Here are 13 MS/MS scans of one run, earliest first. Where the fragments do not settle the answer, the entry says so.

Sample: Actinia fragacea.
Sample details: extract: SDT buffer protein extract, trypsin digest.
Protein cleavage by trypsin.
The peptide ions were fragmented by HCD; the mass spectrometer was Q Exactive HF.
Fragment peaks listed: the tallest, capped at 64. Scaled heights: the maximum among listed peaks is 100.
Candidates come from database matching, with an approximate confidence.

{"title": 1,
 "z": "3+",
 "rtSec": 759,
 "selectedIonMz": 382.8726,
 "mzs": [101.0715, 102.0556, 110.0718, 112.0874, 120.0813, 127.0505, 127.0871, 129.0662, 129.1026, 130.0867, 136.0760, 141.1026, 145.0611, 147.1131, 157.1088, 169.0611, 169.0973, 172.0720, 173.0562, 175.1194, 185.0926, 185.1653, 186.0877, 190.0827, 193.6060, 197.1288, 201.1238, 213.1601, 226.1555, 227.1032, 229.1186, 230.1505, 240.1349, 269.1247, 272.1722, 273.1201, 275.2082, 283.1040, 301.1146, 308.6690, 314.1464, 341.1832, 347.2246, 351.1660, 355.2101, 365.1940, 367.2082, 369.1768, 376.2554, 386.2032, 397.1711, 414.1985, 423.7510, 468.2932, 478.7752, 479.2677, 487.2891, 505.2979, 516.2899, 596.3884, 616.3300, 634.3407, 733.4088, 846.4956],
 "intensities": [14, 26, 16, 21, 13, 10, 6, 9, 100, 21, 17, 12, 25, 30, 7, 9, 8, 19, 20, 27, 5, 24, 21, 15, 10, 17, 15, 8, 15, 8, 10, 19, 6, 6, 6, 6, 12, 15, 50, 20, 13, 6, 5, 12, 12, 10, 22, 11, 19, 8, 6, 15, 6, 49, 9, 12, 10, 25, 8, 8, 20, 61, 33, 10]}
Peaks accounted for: a1 (102.06), immonium R-17 (112.09), y1-18 (129.10), y1-17 (130.09), y1 (147.11), y2-64 (230.15), a3 (273.12), b3-18 (283.10), b3 (301.11), y5-18^2 (308.67), y6^2 (367.21), b4-17 (397.17), b4 (414.20), y7^2 (423.75), y5-18 (616.33), y5 (634.34), y6 (733.41), y7 (846.50)
Putative peptide: ENGIVPSRM[+15.9949]K (0.30)

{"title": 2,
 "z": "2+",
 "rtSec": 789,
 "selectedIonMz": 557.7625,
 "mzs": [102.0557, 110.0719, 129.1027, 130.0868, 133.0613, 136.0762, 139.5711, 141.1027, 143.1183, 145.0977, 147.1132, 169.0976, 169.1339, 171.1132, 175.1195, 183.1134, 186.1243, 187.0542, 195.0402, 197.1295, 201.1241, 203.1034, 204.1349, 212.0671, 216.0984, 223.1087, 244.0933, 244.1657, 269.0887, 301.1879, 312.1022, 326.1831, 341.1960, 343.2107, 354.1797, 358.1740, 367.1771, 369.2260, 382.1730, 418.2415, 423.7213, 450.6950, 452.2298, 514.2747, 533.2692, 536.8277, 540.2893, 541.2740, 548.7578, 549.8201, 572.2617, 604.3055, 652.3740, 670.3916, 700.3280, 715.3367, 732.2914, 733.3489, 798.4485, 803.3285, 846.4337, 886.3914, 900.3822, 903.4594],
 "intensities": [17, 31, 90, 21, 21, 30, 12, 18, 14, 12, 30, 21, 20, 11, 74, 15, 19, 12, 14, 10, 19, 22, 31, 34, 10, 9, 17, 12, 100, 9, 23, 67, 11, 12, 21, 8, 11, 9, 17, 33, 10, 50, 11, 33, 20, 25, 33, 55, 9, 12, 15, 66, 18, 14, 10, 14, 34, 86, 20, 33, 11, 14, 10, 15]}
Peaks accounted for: none
Putative peptide: unknown

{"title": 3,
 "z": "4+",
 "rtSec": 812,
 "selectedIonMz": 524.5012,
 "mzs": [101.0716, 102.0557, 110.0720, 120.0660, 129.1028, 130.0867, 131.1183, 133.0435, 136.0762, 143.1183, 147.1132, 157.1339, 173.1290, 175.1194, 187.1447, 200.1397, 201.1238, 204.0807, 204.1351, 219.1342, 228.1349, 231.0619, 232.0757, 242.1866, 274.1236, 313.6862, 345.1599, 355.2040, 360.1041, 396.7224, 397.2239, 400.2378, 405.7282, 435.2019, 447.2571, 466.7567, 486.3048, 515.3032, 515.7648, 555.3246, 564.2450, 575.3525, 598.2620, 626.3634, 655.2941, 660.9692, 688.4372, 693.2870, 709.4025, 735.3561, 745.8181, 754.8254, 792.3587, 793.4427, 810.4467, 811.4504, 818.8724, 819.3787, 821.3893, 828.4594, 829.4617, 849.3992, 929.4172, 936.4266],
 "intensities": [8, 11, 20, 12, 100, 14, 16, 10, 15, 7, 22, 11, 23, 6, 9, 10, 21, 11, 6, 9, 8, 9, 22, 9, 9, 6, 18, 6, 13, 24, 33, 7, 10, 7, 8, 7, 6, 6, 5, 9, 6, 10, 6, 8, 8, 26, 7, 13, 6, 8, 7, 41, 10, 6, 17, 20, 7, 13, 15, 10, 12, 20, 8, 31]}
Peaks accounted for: none
Putative peptide: no confident match

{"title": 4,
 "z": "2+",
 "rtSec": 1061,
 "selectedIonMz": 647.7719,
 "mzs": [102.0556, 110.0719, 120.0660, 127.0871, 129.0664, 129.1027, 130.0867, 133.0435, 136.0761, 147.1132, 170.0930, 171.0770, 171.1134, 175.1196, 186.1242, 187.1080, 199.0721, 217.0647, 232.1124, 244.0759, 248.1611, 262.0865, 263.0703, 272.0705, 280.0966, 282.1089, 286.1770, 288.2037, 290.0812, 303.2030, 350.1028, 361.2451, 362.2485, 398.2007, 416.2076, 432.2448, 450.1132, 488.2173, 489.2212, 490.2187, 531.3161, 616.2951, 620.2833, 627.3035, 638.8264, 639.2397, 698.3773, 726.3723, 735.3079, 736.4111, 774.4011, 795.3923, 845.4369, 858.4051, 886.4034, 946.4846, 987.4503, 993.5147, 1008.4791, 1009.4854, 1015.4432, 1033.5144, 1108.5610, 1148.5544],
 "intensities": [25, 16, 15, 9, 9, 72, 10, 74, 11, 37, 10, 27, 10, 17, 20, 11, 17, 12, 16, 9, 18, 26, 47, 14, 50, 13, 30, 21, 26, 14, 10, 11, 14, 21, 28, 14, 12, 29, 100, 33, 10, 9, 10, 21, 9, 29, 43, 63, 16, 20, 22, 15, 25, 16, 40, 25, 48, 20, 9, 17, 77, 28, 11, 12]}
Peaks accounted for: none
Putative peptide: not identified
Part of the spectrum fits: M[+15.9949]DSTANEVEGVK/2 at m/z 648.29, with y1 (147.11), b2 (263.07), y3 (303.20), b3 (350.10), y4 (432.24), y5 (531.32), y7 (774.40), y8 (845.44), y9 (946.48), y10 (1033.51)

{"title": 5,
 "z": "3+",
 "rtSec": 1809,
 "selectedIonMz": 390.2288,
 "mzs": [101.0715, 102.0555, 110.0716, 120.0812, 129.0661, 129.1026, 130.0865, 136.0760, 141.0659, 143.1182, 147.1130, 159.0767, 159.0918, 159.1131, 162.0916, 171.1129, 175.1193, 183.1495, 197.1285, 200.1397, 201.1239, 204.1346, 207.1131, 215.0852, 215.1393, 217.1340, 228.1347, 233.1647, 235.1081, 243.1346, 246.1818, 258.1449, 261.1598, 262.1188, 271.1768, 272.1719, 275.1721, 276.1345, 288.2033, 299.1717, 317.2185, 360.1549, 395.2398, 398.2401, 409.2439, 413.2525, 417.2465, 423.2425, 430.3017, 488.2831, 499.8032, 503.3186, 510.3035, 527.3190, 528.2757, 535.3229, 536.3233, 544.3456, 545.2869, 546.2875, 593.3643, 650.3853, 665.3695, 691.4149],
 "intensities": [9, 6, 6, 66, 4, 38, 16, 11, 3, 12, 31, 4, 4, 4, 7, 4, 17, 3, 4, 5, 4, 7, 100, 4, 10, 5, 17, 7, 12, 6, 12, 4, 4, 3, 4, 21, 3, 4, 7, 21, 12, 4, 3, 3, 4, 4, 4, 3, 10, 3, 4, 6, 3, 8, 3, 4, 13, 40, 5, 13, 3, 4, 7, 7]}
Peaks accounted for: immonium E (102.06), y1 (175.12), y2-17 (271.18), a3 (272.17), y2 (288.20), b4-18 (395.24), b4 (413.25), y3 (417.25), b5 (510.30), y4-18 (528.28), y4 (546.29)
Putative peptide: GNKLPIEELR (0.90)
Chemical formula: C51H89N15O16
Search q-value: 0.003

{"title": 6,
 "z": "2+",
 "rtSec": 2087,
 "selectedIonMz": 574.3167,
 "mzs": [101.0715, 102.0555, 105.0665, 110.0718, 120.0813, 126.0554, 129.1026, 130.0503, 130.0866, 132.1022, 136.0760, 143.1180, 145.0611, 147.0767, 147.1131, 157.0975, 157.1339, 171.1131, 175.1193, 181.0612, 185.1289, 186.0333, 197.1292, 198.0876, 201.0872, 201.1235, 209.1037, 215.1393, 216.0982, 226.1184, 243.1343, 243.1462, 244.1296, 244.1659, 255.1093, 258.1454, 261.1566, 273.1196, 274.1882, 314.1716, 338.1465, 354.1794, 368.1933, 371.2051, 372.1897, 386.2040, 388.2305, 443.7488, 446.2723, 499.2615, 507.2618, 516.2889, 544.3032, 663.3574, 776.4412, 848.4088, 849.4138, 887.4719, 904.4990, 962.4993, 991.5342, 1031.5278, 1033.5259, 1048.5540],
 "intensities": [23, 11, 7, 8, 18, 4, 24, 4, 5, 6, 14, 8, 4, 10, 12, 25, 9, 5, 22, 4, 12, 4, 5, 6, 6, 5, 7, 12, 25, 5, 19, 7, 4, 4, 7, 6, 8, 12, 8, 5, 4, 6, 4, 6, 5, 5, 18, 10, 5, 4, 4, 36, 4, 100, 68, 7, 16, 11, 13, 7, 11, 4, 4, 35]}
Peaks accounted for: none
Putative peptide: unassigned

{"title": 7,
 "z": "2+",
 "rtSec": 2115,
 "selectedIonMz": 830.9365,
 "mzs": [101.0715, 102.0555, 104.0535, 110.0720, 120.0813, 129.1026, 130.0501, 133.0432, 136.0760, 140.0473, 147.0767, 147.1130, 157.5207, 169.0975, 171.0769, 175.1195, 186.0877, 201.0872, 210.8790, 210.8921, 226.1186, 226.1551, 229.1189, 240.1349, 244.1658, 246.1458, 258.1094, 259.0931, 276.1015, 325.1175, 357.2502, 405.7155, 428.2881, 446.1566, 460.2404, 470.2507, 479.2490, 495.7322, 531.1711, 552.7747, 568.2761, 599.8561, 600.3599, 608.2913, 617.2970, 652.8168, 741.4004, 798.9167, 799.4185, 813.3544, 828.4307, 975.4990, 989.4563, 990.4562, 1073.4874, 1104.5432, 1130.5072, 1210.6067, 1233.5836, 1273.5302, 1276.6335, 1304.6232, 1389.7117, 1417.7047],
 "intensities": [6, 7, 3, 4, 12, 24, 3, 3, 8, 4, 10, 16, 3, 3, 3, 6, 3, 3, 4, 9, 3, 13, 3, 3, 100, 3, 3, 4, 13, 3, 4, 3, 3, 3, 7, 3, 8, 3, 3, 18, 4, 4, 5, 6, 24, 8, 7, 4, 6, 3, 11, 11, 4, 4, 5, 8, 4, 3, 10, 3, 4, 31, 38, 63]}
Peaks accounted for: immonium E (102.06), immonium F (120.08), y1-18 (129.10), y1 (147.11), internal AGG (186.09), internal EA (201.09), y2-18 (226.16), y2 (244.17), internal EE (259.09), y3 (357.25), b10-18^2 (405.72), y4 (428.29), b11-18^2 (479.25), b12^2 (552.77), b13-18^2 (608.29), b13^2 (617.30), b14^2 (652.82), b9 (741.40), b10 (828.43), b11 (975.50), b12 (1104.54), b13 (1233.58), a14 (1276.63), b14 (1304.62), a15 (1389.71), b15 (1417.70)
Putative peptide: RLAAGGGSASFEEAIPK (0.95)
Chemical formula: C72H117N21O24
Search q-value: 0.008

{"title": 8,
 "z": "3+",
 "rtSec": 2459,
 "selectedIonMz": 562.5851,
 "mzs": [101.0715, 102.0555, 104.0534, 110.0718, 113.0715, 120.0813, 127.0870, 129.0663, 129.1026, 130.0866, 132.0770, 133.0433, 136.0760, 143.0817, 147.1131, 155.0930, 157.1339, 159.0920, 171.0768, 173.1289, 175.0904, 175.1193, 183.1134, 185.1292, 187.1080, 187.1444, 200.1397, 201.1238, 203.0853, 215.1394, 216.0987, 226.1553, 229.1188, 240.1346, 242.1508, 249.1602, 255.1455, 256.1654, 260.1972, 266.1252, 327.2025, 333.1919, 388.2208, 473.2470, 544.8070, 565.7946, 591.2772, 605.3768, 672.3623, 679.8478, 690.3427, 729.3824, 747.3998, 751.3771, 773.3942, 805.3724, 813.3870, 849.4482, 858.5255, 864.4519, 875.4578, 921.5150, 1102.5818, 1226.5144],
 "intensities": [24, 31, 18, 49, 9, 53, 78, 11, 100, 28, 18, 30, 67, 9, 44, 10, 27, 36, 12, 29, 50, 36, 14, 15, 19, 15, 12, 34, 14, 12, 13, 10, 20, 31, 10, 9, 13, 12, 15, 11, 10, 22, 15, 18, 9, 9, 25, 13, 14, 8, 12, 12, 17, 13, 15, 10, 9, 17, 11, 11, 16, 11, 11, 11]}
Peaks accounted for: immonium E (102.06), immonium M (104.05), y1-18 (129.10), y1-17 (130.09), immonium Y (136.08), y1 (147.11), immonium W (159.09), a2 (175.09), b2 (203.09), y2 (333.19), y4 (591.28), y5 (690.34), y6 (805.37), y9 (1226.51)
Putative peptide: AMEKYEEDVEEWK (0.98)
Chemical formula: C74H108N16O27S
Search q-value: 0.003

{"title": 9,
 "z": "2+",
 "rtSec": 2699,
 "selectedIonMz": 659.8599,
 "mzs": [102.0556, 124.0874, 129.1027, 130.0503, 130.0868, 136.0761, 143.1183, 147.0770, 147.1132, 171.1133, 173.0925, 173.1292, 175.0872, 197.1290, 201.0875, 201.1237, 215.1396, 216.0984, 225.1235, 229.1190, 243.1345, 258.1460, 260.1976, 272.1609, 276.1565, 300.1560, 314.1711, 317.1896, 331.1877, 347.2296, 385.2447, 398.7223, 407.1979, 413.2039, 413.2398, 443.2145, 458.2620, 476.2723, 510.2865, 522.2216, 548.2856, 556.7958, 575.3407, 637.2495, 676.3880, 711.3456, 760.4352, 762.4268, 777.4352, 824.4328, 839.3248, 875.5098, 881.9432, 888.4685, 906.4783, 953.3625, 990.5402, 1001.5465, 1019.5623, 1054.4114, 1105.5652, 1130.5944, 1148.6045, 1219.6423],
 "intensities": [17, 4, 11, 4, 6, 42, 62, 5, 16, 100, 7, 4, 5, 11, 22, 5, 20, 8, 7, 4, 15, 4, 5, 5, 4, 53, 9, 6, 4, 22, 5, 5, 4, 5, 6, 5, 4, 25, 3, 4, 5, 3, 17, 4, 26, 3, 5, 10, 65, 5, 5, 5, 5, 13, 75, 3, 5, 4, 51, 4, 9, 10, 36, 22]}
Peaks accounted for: none
Putative peptide: no reliable match

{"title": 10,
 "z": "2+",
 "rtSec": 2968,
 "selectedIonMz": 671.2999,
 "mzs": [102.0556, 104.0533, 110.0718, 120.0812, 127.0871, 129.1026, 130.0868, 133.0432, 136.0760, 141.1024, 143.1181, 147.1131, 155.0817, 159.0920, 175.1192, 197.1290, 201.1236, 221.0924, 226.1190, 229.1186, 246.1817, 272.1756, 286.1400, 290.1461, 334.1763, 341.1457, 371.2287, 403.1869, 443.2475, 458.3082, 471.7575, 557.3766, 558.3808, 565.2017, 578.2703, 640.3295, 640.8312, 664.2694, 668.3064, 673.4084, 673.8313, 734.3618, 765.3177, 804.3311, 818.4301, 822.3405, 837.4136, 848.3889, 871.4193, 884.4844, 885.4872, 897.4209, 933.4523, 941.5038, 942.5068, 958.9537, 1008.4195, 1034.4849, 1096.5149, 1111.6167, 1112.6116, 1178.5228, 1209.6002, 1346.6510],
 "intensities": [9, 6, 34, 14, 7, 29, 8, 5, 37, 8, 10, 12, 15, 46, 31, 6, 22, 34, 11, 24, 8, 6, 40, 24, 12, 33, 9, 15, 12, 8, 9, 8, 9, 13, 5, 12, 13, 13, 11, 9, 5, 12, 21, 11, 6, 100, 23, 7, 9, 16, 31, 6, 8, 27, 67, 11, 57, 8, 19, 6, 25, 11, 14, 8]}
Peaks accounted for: none
Putative peptide: not identified
Part of the spectrum fits: VEGLGPDDVAIVR/2 at m/z 670.37, with y1 (175.12), b2 (229.12), b3 (286.14), y4 (458.31), y5 (557.38), y8 (884.48), y9 (941.50), y11 (1111.62)

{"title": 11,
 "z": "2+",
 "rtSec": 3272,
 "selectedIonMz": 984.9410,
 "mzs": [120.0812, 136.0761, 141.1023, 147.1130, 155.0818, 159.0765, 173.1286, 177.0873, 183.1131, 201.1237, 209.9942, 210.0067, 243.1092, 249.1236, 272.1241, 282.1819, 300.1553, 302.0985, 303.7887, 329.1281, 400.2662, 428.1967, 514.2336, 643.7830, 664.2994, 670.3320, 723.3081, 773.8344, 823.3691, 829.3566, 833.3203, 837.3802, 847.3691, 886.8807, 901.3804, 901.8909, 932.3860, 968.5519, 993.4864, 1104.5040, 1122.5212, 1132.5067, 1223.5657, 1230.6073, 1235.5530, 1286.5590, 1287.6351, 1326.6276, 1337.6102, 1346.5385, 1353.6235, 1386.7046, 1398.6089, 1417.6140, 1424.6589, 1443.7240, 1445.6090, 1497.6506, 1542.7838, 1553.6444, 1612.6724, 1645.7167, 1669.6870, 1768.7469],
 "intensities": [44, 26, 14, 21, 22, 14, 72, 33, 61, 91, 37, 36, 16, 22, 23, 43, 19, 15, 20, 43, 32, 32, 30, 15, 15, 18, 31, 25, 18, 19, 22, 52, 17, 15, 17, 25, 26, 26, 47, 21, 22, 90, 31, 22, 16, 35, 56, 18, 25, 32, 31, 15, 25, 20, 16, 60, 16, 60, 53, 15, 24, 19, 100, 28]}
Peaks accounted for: none
Putative peptide: none found

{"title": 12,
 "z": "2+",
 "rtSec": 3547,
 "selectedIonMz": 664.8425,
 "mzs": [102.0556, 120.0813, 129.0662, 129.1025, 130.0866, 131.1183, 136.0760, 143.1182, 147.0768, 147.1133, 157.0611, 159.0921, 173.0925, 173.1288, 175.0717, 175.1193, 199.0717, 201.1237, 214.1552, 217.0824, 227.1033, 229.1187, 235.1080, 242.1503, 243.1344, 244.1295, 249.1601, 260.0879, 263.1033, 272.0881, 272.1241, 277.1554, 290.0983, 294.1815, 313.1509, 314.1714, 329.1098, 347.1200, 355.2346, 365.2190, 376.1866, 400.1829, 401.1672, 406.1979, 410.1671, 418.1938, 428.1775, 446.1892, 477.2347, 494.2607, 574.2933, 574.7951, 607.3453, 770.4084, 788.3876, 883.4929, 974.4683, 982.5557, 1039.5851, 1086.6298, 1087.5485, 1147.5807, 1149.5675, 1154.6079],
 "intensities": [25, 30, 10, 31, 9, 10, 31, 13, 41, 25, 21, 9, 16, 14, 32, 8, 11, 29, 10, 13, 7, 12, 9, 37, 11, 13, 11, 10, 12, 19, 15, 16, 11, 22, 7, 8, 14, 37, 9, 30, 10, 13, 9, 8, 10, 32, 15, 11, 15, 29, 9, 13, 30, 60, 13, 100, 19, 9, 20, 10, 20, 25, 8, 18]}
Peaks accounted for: none
Putative peptide: no reliable match

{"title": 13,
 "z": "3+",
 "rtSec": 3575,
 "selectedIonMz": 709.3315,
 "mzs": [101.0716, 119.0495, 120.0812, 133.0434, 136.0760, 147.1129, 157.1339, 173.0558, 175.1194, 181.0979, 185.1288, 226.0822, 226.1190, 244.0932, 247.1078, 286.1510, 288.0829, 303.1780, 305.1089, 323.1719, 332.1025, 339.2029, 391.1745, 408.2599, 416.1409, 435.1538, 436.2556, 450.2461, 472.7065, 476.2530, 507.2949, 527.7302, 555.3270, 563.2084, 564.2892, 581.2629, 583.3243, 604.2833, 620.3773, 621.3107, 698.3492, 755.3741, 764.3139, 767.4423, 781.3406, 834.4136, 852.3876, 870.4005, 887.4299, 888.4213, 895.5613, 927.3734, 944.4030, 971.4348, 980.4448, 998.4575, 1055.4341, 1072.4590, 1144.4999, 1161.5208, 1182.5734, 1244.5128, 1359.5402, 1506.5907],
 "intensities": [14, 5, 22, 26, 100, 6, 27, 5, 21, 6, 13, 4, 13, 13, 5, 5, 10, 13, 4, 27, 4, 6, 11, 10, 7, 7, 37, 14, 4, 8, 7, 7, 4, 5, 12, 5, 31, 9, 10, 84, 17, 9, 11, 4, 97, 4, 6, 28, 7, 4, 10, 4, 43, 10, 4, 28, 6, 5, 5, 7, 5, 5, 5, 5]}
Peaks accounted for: none
Putative peptide: none found